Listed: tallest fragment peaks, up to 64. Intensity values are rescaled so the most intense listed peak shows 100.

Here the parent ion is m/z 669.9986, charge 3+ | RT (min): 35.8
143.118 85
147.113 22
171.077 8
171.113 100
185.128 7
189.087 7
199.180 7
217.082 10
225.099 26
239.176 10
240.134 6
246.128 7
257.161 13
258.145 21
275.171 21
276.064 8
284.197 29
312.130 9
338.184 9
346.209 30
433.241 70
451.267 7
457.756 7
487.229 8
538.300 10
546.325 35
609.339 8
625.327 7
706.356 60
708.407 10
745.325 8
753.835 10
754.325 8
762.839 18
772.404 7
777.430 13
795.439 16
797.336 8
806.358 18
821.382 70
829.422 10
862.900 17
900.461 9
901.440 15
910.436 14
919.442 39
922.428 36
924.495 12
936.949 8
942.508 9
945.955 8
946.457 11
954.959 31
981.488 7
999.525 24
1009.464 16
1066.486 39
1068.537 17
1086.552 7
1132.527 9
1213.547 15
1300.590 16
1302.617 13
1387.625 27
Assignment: VALLSHSSFGSTDC[Carbamidomethyl]LSAQK (firm)
Chemical formula: C85H138N24O30S | Theoretical neutral mass: 2006.9731 Da | Precursor mass error: +0.4 ppm | Explained intensity: 86% | Backbone bonds with an ion: 18 of 18 | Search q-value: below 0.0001 | Source protein: NADP-dependent malic enzyme (GPY51_00960, A0A6L9JEY3) | Location: 629-647 | Measured neutral mass: 2006.974 Da
Fragment matches: 171.113 b2 | 143.118 a2 | 821.382 y7 | 433.241 y4 | 706.356 y6 | 1066.486 y10 | 919.442 y17^2 | 922.428 y8 | 546.325 y5 | 954.959 y18^2 | 346.209 y3 | 284.197 b3 | 1387.625 y13 | 225.099 internal SH | 999.525 b10 | 147.113 y1 | 258.145 y2-NH3 | 275.171 y2 | 762.839 y14^2 | 806.358 y15^2 | 862.900 y16^2 | 1009.464 y9 | 1300.590 y12 | 795.439 b8 | 1213.547 y11 | 910.436 y17-H2O^2 | 777.430 b8-H2O | 257.161 y2-H2O | 924.495 b9-H2O | 946.457 y18-H2O^2 M+1 | 753.835 y14-H2O^2 | 708.407 b7 | 217.082 internal TD | 942.508 b9 | 312.130 internal SHS | 338.184 internal LSH | 171.077 internal ST-H2O | 945.955 y18-H2O^2 | 754.325 y14-NH3^2 | 276.064 internal DC[Carbamidomethyl] | 185.128 internal AL | 451.267 internal LLSH | 189.087 internal ST | 1086.552 b11

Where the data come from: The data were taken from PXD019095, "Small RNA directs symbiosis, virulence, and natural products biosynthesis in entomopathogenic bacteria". Source species: Photorhabdus laumondii. Protease used: trypsin. The peptides were measured on Q Exactive.